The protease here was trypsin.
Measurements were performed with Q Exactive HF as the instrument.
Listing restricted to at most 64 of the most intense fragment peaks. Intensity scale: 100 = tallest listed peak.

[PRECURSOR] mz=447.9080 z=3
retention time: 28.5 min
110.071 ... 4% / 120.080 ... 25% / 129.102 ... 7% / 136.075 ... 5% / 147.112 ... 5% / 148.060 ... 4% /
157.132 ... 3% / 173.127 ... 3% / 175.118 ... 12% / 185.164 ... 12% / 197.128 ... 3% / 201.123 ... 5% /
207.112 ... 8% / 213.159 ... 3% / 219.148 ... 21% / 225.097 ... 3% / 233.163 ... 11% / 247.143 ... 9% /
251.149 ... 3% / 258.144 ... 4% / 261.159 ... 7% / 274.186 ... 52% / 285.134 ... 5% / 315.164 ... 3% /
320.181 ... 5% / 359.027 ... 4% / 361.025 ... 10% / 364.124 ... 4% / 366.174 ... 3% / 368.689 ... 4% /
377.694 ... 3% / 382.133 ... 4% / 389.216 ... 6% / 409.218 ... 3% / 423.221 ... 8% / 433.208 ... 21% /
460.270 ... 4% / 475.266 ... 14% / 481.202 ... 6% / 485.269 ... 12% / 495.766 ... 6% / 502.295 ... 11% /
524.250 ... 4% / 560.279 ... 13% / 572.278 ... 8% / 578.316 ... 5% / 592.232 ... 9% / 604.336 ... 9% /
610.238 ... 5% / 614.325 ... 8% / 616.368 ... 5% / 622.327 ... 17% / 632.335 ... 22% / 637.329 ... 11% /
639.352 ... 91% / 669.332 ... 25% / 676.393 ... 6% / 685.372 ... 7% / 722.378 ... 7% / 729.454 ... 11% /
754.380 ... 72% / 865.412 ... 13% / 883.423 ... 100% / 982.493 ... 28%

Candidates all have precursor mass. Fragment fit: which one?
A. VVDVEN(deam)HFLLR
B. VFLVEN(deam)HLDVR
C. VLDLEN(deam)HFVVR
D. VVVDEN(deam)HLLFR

Candidate B.

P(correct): 0.99
Explained peaks:
- y1 +R, 175.118
- y2 +V, 274.186
- y3 +D, 389.216
- y4 +L, 502.295
- y5 +H, 639.352
- y5++, 320.181
- y6 +N(deam), 754.380
- y6++, 377.694
- y7 +E, 883.423
- y8 +V, 982.493
- b2 +VF, 247.143
- y4-NH3, 485.269
- y5-NH3, 622.327
- y6-H2O++, 368.689
- y7-H2O, 865.412
- y7-H2O++, 433.208
- a2, 219.148
- int LV-CO, 185.164
- int LV, 213.159
- int FL-CO, 233.163
- int HL, 251.149
- int FL, 261.159
- int EN(deam)H-H2O, 364.124
- int N(deam)HL, 366.174
- int EN(deam)H, 382.133
- int VEN(deam)H, 481.202
- immonium H, 110.071
- immonium F, 120.080